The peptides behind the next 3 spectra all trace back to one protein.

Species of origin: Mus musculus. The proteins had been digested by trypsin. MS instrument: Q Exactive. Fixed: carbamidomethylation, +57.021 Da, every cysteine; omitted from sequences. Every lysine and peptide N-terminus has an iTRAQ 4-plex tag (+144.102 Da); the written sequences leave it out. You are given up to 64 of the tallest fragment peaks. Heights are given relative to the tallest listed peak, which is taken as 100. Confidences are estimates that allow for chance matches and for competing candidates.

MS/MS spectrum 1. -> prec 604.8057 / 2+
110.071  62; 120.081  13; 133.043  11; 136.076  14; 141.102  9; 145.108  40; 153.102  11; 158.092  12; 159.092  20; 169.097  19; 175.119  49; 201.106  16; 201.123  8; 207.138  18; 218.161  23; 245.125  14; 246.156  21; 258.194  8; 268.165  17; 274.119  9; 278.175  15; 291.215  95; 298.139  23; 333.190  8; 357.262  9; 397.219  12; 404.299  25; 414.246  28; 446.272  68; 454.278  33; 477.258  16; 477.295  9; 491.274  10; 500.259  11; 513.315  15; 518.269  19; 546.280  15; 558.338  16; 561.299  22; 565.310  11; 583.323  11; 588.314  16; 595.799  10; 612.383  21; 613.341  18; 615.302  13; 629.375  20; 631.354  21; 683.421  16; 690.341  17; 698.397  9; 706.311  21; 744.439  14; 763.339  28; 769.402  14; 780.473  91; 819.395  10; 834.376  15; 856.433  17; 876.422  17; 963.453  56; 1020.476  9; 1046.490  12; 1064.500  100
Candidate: TSWEDALSR
ID confidence: near certain
Annotation:
110.071  62 "n/a"; 120.081  13 "n/a"; 133.043  11 "n/a"; 136.076  14 "n/a"; 141.102  9 "n/a"; 145.108  40 "intact tag"; 153.102  11 "n/a"; 158.092  12 "y1-NH3"; 159.092  20 "immonium W"; 169.097  19 "n/a"; 175.119  49 "y1"; 201.106  16 "n/a"; 201.123  8 "n/a"; 207.138  18 "n/a"; 218.161  23 "a1"; 245.125  14 "y2-NH3"; 246.156  21 "b1"; 258.194  8 "n/a"; 268.165  17 "n/a"; 274.119  9 "n/a"; 278.175  15 "n/a"; 291.215  95 "n/a"; 298.139  23 "n/a"; 333.190  8 "b2"; 357.262  9 "n/a"; 397.219  12 "n/a"; 404.299  25 "n/a"; 414.246  28 "n/a"; 446.272  68 "y4"; 454.278  33 "n/a"; 477.258  16 "n/a"; 477.295  9 "n/a"; 491.274  10 "a3"; 500.259  11 "n/a"; 513.315  15 "n/a"; 518.269  19 "n/a"; 546.280  15 "n/a"; 558.338  16 "n/a"; 561.299  22 "y5"; 565.310  11 "n/a"; 583.323  11 "n/a"; 588.314  16 "n/a"; 595.799  10 "precursor-H2O²⁺"; 612.383  21 "n/a"; 613.341  18 "n/a"; 615.302  13 "n/a"; 629.375  20 "n/a"; 631.354  21 "n/a"; 683.421  16 "n/a"; 690.341  17 "y6"; 698.397  9 "n/a"; 706.311  21 "n/a"; 744.439  14 "n/a"; 763.339  28 "b5"; 769.402  14 "n/a"; 780.473  91 "n/a"; 819.395  10 "n/a"; 834.376  15 "b6"; 856.433  17 "n/a"; 876.422  17 "y7"; 963.453  56 "y8"; 1020.476  9 "n/a"; 1046.490  12 "n/a"; 1064.500  100 "n/a"

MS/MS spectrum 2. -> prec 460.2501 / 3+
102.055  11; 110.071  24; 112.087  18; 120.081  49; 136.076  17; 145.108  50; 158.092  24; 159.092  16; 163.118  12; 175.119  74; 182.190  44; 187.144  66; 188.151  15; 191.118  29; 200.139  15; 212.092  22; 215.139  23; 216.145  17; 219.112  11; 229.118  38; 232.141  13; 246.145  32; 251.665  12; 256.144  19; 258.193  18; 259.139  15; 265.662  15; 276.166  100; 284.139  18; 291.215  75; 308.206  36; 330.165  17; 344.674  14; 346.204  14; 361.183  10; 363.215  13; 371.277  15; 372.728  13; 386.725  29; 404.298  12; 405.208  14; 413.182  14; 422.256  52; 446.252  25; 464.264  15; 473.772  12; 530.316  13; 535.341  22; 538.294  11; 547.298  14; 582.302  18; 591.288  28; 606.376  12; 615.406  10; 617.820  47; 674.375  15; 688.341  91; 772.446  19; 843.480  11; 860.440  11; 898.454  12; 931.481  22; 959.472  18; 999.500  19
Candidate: AFTARPWETR
ID confidence: near certain
Annotation:
102.055  11 "immonium E"; 110.071  24 "n/a"; 112.087  18 "immonium R-NH3"; 120.081  49 "immonium F"; 136.076  17 "n/a"; 145.108  50 "intact tag"; 158.092  24 "y1-NH3"; 159.092  16 "immonium W"; 163.118  12 "n/a"; 175.119  74 "y1"; 182.190  44 "n/a"; 187.144  66 "n/a"; 188.151  15 "a1"; 191.118  29 "n/a"; 200.139  15 "n/a"; 212.092  22 "n/a"; 215.139  23 "n/a"; 216.145  17 "b1"; 219.112  11 "n/a"; 229.118  38 "n/a"; 232.141  13 "n/a"; 246.145  32 "n/a"; 251.665  12 "n/a"; 256.144  19 "n/a"; 258.193  18 "n/a"; 259.139  15 "y2-NH3"; 265.662  15 "n/a"; 276.166  100 "y2"; 284.139  18 "n/a"; 291.215  75 "n/a"; 308.206  36 "n/a"; 330.165  17 "n/a"; 344.674  14 "y5²⁺"; 346.204  14 "b5²⁺"; 361.183  10 "n/a"; 363.215  13 "b2"; 371.277  15 "n/a"; 372.728  13 "n/a"; 386.725  29 "n/a"; 404.298  12 "n/a"; 405.208  14 "y3"; 413.182  14 "int. PWE"; 422.256  52 "n/a"; 446.252  25 "b3-H2O"; 464.264  15 "b3"; 473.772  12 "n/a"; 530.316  13 "n/a"; 535.341  22 "n/a"; 538.294  11 "n/a"; 547.298  14 "n/a"; 582.302  18 "y9²⁺"; 591.288  28 "y4"; 606.376  12 "n/a"; 615.406  10 "n/a"; 617.820  47 "n/a"; 674.375  15 "b5-NH3"; 688.341  91 "y5"; 772.446  19 "n/a"; 843.480  11 "n/a"; 860.440  11 "n/a"; 898.454  12 "y7-NH3"; 931.481  22 "n/a"; 959.472  18 "n/a"; 999.500  19 "y8-NH3"

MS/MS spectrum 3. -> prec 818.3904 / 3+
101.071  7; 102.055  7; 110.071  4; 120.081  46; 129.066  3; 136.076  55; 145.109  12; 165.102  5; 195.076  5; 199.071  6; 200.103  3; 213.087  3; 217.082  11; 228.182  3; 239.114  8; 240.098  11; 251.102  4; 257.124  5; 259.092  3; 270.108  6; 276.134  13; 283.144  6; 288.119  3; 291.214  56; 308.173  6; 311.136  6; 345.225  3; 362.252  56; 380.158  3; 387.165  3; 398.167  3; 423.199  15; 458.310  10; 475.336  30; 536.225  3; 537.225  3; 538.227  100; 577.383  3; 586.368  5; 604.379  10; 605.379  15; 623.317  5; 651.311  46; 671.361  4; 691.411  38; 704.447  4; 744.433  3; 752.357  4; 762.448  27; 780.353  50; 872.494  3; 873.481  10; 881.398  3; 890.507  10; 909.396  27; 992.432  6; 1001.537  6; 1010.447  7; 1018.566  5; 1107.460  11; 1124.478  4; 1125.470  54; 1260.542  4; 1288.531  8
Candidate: YDDIEETN(+0.98)YFQQASELAK
ID confidence: near certain
Annotation:
101.071  7 "immonium Q"; 102.055  7 "immonium E"; 110.071  4 "n/a"; 120.081  46 "immonium F"; 129.066  3 "n/a"; 136.076  55 "immonium Y"; 145.109  12 "intact tag"; 165.102  5 "n/a"; 195.076  5 "n/a"; 199.071  6 "int. TN(+0.98)-H2O"; 200.103  3 "int. QA"; 213.087  3 "n/a"; 217.082  11 "int. TN(+0.98)"; 228.182  3 "n/a"; 239.114  8 "n/a"; 240.098  11 "n/a"; 251.102  4 "n/a"; 257.124  5 "int. QQ"; 259.092  3 "int. EE"; 270.108  6 "int. ASE-H2O"; 276.134  13 "int. FQ"; 283.144  6 "n/a"; 288.119  3 "int. ASE"; 291.214  56 "y1"; 308.173  6 "b1"; 311.136  6 "n/a"; 345.225  3 "y2-NH3"; 362.252  56 "y2"; 380.158  3 "n/a"; 387.165  3 "n/a"; 398.167  3 "n/a"; 423.199  15 "b2"; 458.310  10 "y3-NH3"; 475.336  30 "y3"; 536.225  3 "n/a"; 537.225  3 "n/a"; 538.227  100 "b3"; 577.383  3 "n/a"; 586.368  5 "y4-H2O"; 604.379  10 "y4"; 605.379  15 "n/a"; 623.317  5 "a4"; 651.311  46 "b4"; 671.361  4 "n/a"; 691.411  38 "y5"; 704.447  4 "n/a"; 744.433  3 "y6-H2O"; 752.357  4 "a5"; 762.448  27 "y6"; 780.353  50 "b5"; 872.494  3 "y7-H2O"; 873.481  10 "y7-NH3"; 881.398  3 "a6"; 890.507  10 "y7"; 909.396  27 "b6"; 992.432  6 "b7-H2O"; 1001.537  6 "y8-NH3"; 1010.447  7 "b7"; 1018.566  5 "y8"; 1107.460  11 "b8-H2O"; 1124.478  4 "n/a"; 1125.470  54 "b8"; 1260.542  4 "a9"; 1288.531  8 "b9"

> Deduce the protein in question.
NADH-ubiquinone oxidoreductase 75 kDa subunit, mitochondrial (Ndufs1, Q91VD9).

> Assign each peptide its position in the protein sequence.
AFTARPWETR (237-246), TSWEDALSR (317-325), YDDIEETNYFQQASELAK (656-673).

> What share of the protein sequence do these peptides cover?
Sequence coverage: 37/727 residues, 5%.